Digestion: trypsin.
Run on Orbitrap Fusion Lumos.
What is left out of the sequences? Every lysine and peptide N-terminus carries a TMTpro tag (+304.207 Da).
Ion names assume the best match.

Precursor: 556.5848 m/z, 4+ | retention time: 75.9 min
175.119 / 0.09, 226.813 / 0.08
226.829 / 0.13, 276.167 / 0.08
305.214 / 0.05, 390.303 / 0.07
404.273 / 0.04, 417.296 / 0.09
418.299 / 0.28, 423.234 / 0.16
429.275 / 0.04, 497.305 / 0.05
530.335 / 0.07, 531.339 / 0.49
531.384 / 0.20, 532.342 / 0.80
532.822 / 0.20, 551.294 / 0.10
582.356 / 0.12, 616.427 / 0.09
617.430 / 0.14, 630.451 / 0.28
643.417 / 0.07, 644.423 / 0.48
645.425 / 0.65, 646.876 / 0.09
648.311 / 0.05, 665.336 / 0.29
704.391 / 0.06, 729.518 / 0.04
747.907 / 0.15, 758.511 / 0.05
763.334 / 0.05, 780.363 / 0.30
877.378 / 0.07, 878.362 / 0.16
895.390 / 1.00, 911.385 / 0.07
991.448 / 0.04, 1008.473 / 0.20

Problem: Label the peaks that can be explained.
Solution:
y4^2 404.27
y6^2 +AD 497.31
y7^2 +A 532.82
y8^2 +V 582.36
y9^2 +E 646.88
y10^2 +D 704.39
y11^2 +S 747.91
b1 +I 418.30
b2 +I 531.38
b3 +V 630.45
b4 +V 729.52
a1 390.30
tag ion 305.21

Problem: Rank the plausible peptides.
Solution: IIVVSDEVAADTVRK (prob. 0.99)

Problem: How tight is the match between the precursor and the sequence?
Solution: Theoretical m/z 556.5856; mass error -1.4 ppm.

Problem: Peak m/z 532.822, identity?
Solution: At m/z 532.822: y7^2, corresponding to the last 7 residues (AADTVRK), charge 2+.

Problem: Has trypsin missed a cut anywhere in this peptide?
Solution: 1, located after R14.